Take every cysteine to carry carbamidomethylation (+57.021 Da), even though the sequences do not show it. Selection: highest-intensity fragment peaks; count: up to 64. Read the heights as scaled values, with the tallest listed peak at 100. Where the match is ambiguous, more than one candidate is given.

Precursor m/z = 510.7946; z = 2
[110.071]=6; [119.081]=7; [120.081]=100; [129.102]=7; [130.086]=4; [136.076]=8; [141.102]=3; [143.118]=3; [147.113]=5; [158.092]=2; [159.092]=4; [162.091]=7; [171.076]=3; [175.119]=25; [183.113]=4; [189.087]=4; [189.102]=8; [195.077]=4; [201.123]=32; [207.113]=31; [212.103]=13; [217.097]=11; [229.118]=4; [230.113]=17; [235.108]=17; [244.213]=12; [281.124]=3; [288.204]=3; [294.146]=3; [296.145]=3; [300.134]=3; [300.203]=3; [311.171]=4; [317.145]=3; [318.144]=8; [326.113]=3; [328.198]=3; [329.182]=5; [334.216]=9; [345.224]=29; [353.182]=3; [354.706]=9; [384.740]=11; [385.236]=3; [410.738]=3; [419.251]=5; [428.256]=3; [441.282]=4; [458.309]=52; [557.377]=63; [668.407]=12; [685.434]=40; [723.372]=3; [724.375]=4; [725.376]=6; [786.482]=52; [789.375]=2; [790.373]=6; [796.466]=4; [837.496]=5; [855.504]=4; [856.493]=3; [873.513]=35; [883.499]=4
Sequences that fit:
1. FSTQVLGIR [near certain]
Mods: none; Formula: C46H77N13O13; Theoretical neutral mass: 1019.5764 Da; Bonds covered: 8 of 8; Protein: Papain family cysteine protease domain containing protein (EHI_010340, C4LYT1); Protein's organism: Entamoeba histolytica; Observed mass: 1019.575 Da; Order not fixed by the main ion series: none
What each peak is: immonium F = 120.081, y1-NH3 = 158.092, int. ST-H2O = 171.076, y1 = 175.119, int. ST = 189.087, a2 = 207.113, int. TQ-H2O = 212.103, b2-H2O = 217.097, int. TQ = 230.113, b2 = 235.108, y2 = 288.204, int. TQV-H2O = 311.171, int. STQ = 317.145, b3-H2O = 318.144, y3-NH3 = 328.198, int. TQV = 329.182, y3 = 345.224, y7-H2O++ = 384.740, y8-H2O++ = 428.256, y4-NH3 = 441.282, y4 = 458.309, y5 = 557.377, y6-NH3 = 668.407, y6 = 685.434, y7 = 786.482, y8-H2O = 855.504, y8-NH3 = 856.493, y8 = 873.513

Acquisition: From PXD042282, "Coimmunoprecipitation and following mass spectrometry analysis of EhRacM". In terms of species, the sample is from Entamoeba histolytica HM-1:IMSS. Enzyme: trypsin. Instrument for these spectra: Orbitrap Fusion Lumos.